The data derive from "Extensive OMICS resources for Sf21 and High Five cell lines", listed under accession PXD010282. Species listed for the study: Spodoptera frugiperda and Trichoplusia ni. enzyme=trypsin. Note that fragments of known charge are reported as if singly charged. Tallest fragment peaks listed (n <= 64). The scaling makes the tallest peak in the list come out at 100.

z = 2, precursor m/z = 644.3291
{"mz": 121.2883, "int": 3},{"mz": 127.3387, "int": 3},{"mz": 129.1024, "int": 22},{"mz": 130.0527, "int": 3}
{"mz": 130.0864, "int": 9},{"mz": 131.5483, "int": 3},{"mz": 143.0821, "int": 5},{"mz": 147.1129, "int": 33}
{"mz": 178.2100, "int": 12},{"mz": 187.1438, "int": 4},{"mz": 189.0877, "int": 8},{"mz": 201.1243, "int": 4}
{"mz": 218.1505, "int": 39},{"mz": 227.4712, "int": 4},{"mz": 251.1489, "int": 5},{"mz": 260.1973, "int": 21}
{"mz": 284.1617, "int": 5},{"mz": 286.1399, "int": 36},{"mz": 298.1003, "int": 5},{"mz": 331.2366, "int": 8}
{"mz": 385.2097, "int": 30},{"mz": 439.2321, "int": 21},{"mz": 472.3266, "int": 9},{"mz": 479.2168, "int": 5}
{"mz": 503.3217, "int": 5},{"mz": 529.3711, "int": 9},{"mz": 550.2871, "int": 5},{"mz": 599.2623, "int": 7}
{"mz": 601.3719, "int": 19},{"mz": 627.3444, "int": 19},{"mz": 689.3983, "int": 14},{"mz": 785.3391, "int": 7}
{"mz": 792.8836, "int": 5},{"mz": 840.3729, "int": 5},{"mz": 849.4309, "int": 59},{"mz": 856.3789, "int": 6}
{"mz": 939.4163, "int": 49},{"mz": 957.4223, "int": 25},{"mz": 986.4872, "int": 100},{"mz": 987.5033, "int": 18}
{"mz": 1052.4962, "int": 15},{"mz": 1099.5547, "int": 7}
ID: STIHC(cam)WATIAK
Probability correct: 99%
Calculated monoisotopic mass: 1286.6441 Da
Precursor error: -0.4 ppm
Cleavages seen: 9 of 10
Source protein: ADP/ATP translocase (LOC113492335, A0A7E5VBE7)
Residues: 255-265
Precursor neutral mass: 1286.644 Da
Order not fixed by the main ion series: S1-T2
What each peak is: y8 986.4872, y7 849.4309, b8-H2O 939.4163, y2 218.1505, y1 147.1129, b8 957.4223, y1-H2O 129.1024, b4 439.2321, b9-H2O 1052.4962, y6 689.3983, y1-NH3 130.0864, b2 189.0877, y3 331.2366, b5 599.2623, b6 785.3391, b7 856.3789, b3-H2O 284.1617, IH internal 251.1489, y9^2+ 550.2871, y5 503.3217, b8^2+ 479.2168, y2-NH3 201.1243